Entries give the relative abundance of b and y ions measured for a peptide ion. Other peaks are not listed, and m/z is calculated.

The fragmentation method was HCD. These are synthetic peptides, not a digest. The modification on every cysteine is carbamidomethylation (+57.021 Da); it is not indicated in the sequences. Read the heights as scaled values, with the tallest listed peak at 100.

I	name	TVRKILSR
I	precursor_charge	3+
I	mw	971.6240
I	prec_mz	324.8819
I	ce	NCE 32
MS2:
- 175.119 [53] [y1]
- 201.123 [7] [b2]
- 262.151 [54] [y2]
- 299.705 [11] [b5++]
- 308.711 [4] [y5++]
- 357.224 [21] [b3]
- 375.235 [100] [y3]
- 386.761 [34] [y6++]
- 436.295 [53] [y7++]
- 485.319 [45] [b4]
- 488.319 [22] [y4]
- 598.404 [7] [b5]
- 616.414 [17] [y5]

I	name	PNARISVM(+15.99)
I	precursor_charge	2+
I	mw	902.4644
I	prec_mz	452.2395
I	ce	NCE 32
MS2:
- 166.053 [100] [y1]
- 212.103 [10] [b2]
- 265.122 [5] [y2]
- 311.173 [5] [y5++]
- 320.182 [8] [b6++]
- 352.154 [4] [y3]
- 439.241 [7] [b4]
- 621.339 [11] [y5]
- 639.357 [25] [b6]
- 692.376 [16] [y6]
- 738.426 [24] [b7]
- 806.419 [30] [y7]

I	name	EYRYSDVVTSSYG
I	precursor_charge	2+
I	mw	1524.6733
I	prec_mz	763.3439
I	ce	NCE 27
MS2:
- 239.103 [75] [y2]
- 326.135 [19] [y3]
- 413.167 [12] [y4]
- 449.214 [5] [b3]
- 457.206 [14] [b7++]
- 506.740 [29] [b8++]
- 514.214 [13] [y5]
- 557.264 [41] [b9++]
- 617.291 [9] [y11++]
- 814.337 [30] [b6]
- 913.405 [70] [b7]
- 914.410 [36] [y9]
- 1012.473 [100] [b8]
- 1113.521 [36] [b9]
- 1200.553 [19] [b10]
- 1233.575 [5] [y11]
- 1287.585 [37] [b11]

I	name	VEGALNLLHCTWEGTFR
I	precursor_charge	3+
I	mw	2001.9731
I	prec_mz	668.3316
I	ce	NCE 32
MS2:
- 175.119 [16] [y1]
- 229.118 [100] [b2]
- 286.140 [37] [b3]
- 322.187 [8] [y2]
- 357.177 [10] [b4]
- 423.235 [3] [y3]
- 474.269 [5] [b9++]
- 480.257 [43] [y4]
- 597.261 [43] [y9++]
- 609.299 [22] [y5]
- 653.803 [11] [y10++]
- 697.388 [1] [b7]
- 710.346 [10] [y11++]
- 767.367 [21] [y12++]
- 795.378 [17] [y6]
- 823.909 [20] [y13++]
- 859.428 [9] [y14++]
- 887.938 [91] [y15++]
- 896.426 [23] [y7]
- 952.460 [28] [y16++]
- 1056.457 [46] [y8]
- 1193.516 [58] [y9]
- 1306.600 [26] [y10]
- 1419.684 [5] [y11]
- 1533.727 [4] [y12]

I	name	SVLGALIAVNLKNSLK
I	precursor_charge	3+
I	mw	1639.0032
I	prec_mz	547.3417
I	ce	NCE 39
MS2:
- 147.113 [19] [y1]
- 187.108 [90] [b2]
- 260.197 [6] [y2]
- 300.192 [3] [b3]
- 347.229 [9] [y3]
- 357.213 [3] [b4]
- 408.751 [8] [y7++]
- 458.285 [14] [y8++]
- 461.272 [30] [y4]
- 493.803 [24] [y9++]
- 550.345 [17] [y10++]
- 589.367 [30] [y5]
- 590.377 [8] [b12++]
- 606.887 [7] [y11++]
- 642.406 [4] [y12++]
- 670.917 [7] [y13++]
- 702.451 [19] [y6]
- 816.494 [47] [y7]
- 915.562 [43] [y8]
- 986.599 [100] [y9]
- 1099.683 [32] [y10]
- 1212.767 [4] [y11]

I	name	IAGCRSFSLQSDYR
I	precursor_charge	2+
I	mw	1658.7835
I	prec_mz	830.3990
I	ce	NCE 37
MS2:
- 175.119 [17] [y1]
- 185.128 [4] [b2]
- 242.150 [2] [b3]
- 338.182 [100] [y2]
- 453.209 [2] [y3]
- 540.241 [3] [y4]
- 558.282 [5] [b5]
- 645.314 [2] [b6]
- 668.300 [3] [y5]
- 738.338 [2] [y12++]
- 773.857 [2] [y13++]
- 781.384 [4] [y6]
- 792.382 [2] [b7]
- 868.416 [8] [y7]
- 879.414 [4] [b8]
- 992.498 [5] [b9]
- 1015.484 [7] [y8]
- 1102.516 [11] [y9]
- 1120.557 [4] [b10]
- 1322.616 [44] [b12]

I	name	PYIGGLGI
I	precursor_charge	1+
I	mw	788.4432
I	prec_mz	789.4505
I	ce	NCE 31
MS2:
- 132.102 [2] [y1]
- 189.123 [10] [y2]
- 261.123 [100] [b2]
- 302.207 [6] [y3]
- 359.229 [4] [y4]
- 374.207 [26] [b3]
- 416.250 [10] [y5]
- 431.229 [11] [b4]
- 488.250 [35] [b5]
- 529.334 [15] [y6]
- 601.334 [20] [b6]
- 658.356 [7] [b7]
- 692.398 [4] [y7]

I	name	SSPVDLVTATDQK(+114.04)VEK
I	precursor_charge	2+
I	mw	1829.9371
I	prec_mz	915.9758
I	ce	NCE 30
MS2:
- 147.113 [2] [y1]
- 272.124 [4] [b3]
- 276.155 [4] [y2]
- 371.193 [5] [b4]
- 375.224 [5] [y3]
- 486.219 [9] [b5]
- 567.293 [4] [y9++]
- 599.304 [15] [b6]
- 617.362 [6] [y4]
- 698.372 [6] [b7]
- 730.883 [3] [y12++]
- 745.420 [11] [y5]
- 799.420 [4] [b8]
- 828.944 [22] [y14++]
- 860.447 [11] [y6]
- 870.457 [3] [b9]
- 961.495 [27] [y7]
- 1032.532 [32] [y8]
- 1086.531 [3] [b11]
- 1133.580 [100] [y9]
- 1232.648 [44] [y10]
- 1345.732 [10] [y11]
- 1460.759 [18] [y12]